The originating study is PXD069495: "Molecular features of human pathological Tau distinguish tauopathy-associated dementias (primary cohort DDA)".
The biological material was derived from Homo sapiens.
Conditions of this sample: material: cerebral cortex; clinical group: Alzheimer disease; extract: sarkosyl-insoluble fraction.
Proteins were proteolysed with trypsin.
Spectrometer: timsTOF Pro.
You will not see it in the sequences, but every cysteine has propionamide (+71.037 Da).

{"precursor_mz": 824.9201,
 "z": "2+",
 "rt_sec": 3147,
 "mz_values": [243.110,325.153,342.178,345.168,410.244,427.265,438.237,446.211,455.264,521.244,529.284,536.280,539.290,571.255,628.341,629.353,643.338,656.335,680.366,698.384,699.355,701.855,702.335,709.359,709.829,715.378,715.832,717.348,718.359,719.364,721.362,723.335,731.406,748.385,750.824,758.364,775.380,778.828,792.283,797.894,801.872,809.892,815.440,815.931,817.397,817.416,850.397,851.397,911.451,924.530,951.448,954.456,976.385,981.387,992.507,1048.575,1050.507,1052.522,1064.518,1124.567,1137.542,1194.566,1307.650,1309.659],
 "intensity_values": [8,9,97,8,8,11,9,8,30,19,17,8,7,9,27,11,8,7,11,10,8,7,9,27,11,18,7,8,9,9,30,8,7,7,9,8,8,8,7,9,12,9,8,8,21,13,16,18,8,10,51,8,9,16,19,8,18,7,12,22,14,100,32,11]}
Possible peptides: {"VNQIGSVTESIQ(deam)ACK": "50%", "VNQIGSVTESLQ(deam)ACK": "50%"}
These differ only by I and L, which have the same mass.
Observed mass: 1647.826 Da
What each peak is, taking the likeliest candidate: 243.11 -> internal NQ, 325.15 -> b3-NH3, 342.18 -> b3, 427.27 -> a4, 438.24 -> b4-NH3, 455.26 -> b4, 521.24 -> y4, 680.37 -> b7-H2O, 698.38 -> b7, 709.36 -> y13-H2O++, 718.36 -> y13++, 721.36 -> y6, 775.38 -> y14++, 850.40 -> y7, 911.45 -> b9-NH3, 951.45 -> y8, 1050.51 -> y9, 1137.54 -> y10, 1194.57 -> y11, 1307.65 -> y12